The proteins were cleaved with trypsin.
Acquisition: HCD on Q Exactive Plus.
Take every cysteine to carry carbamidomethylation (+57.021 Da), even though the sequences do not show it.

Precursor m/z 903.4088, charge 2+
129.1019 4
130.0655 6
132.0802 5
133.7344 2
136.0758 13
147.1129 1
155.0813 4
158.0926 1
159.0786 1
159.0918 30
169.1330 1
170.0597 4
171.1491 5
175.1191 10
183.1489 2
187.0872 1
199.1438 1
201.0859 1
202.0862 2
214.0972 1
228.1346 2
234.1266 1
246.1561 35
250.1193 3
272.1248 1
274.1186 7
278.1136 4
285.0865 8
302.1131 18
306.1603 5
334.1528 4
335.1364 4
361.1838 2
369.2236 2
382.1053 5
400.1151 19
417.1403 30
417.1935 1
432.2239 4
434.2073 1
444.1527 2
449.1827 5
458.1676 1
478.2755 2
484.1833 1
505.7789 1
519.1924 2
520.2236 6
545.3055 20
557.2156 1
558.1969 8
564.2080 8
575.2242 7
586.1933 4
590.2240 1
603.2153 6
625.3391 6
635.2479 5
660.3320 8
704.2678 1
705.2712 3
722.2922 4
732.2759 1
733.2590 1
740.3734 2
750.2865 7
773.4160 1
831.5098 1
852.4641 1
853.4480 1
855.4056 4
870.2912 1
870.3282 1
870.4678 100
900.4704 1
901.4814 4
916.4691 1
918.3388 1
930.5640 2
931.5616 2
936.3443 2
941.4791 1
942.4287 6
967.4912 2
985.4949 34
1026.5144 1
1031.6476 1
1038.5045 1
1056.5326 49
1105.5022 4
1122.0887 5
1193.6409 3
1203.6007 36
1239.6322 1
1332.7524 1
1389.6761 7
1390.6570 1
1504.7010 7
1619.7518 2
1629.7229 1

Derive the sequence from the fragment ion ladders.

The neutral mass is 1804.803 Da for the 2+ precursor at m/z 903.4088.

y ladder from the C-terminus, baseline water + proton = 19.018:
y1 175.1191: +156.1013 = R
y2 246.1561: +71.0370 = A
y3 361.1838: +115.0277 = D
y4 432.2239: +71.0401 = A
y5 545.3055: +113.0816 = L/I
y6 660.3320: +115.0265 = D
y7 773.4160: +113.0840 = L/I
y8 870.4678: +97.0518 = P
y9 985.4949: +115.0271 = D
y10 1056.5326: +71.0377 = A
y11 1203.6007: +147.0681 = F
y12 1389.6761: +186.0754 = W
y13 1504.7010: +115.0249 = D
Delta mass, final y ion to intact peptide (MH+): 301.11 = possibly D + W (order not shown)

b series read N-terminus first; origin at a proton (1.007):
b2 302.1131: +301.1058 = possibly D + W (order not shown)
b3 417.1403: +115.0272 = D
b4 603.2153: +186.0750 = W
b5 750.2865: +147.0712 = F
b7 936.3443: +186.0578 = possibly A + D, or E + G (order not shown)

Combined: {301.1058}DWFADPLDLADAR. These steps give only the mass of each gap. Each L may be isoleucine.

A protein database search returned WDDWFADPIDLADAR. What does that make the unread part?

WD weighs 301.106, for the gap of 301.1058.
The whole peptide comes to 1804.806 Da, against 1804.803 measured.

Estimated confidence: 0.99
Interpreted peaks:
mz,ion
158.0926,y(1)-NH3
159.0918,W immonium
175.1191,y(1)
246.1561,y(2)
274.1186,a(2)
302.1131,b(2)
306.1603,internal-WF-CO
334.1528,internal-WF
361.1838,y(3)
417.1403,b(3)
432.2239,y(4)
449.1827,internal-DWF
545.3055,y(5)
564.2080,internal-DDWF
575.2242,a(4)
603.2153,b(4)
660.3320,y(6)
722.2922,a(5)
732.2759,b(5)-H2O
750.2865,b(5)
773.4160,y(7)
852.4641,y(8)-H2O
853.4480,y(8)-NH3
870.4678,y(8)
918.3388,b(7)-H2O
936.3443,b(7)
967.4912,y(9)-H2O
985.4949,y(9)
1056.5326,y(10)
1203.6007,y(11)
1389.6761,y(12)
1504.7010,y(13)